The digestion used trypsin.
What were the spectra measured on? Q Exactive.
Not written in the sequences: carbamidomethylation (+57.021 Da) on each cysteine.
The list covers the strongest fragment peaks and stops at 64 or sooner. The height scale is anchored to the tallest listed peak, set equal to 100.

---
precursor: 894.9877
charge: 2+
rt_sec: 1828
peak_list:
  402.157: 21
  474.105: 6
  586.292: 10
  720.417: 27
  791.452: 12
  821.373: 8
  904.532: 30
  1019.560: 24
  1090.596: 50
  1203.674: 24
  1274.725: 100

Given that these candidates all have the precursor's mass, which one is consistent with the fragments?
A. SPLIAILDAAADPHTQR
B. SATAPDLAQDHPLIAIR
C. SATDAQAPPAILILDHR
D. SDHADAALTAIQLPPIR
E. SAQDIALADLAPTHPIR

Choice E (SAQDIALADLAPTHPIR). Series b and y, matched ions: 0 for A, 0 for B, 0 for C, 0 for D and 9 for E.

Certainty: 99%
Assigned peaks: 402.157 b4, 586.292 b6, 720.417 y6, 791.452 y7, 904.532 y8, 1019.560 y9, 1090.596 y10, 1203.674 y11, 1274.725 y12